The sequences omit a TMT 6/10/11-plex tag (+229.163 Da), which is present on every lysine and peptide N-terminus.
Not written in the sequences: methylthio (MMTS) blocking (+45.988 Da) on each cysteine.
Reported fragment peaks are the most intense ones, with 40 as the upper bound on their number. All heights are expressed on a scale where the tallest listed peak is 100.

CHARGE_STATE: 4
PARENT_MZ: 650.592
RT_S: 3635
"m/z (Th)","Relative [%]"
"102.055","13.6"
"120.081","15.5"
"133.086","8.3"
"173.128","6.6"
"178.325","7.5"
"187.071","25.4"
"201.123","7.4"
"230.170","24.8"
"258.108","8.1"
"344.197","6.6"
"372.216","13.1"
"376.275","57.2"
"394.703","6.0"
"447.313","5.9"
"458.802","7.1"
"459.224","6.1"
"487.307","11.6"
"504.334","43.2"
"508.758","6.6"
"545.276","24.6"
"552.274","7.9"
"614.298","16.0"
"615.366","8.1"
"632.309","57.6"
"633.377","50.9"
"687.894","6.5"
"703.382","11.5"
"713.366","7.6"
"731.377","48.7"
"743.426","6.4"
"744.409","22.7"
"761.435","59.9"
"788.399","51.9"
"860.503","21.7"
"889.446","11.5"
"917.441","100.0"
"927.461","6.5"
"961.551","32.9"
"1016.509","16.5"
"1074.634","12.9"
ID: AEN[Deamidated]SVGEVSSSTFLTVQEQK
Assignment confidence: strong, 95%
Formula: C106[13C]8H185N25[15N]2O41
Bonds covered: 13 of 19
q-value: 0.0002
Stretches of unproven order: A1-N3, S9-F13
Matched peaks: {"immonium E": 102.055, "immonium F": 120.081, "TV-CO internal": 173.128, "GE internal": 187.071, "TV internal": 201.123, "tag ion": 230.170, "QE internal": 258.108, "y4-H2O^2": 372.216, "y1": 376.275, "y2-NH3": 487.307, "y2": 504.334, "b3": 545.276, "b4-H2O": 614.298, "y3-H2O": 615.366, "b4": 632.309, "y3": 633.377, "a5": 703.382, "b5-H2O": 713.366, "b5": 731.377, "y4-H2O": 743.426, "y4-NH3": 744.409, "y4": 761.435, "b6": 788.399, "y5": 860.503, "a7": 889.446, "b7": 917.441, "y6": 961.551, "b8": 1016.509, "y7": 1074.634}

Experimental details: Sample species: Mus musculus. The sample: strain: C57BL/6J; material: quadriceps muscle; extract: TiO2 phosphopeptide enrichment (acetyl-lysine flow-through); sex: female; mixed groups: young, aged, aged + Corylin, pooled reference. The sample was digested using trypsin. The instrument used was Orbitrap Fusion Lumos.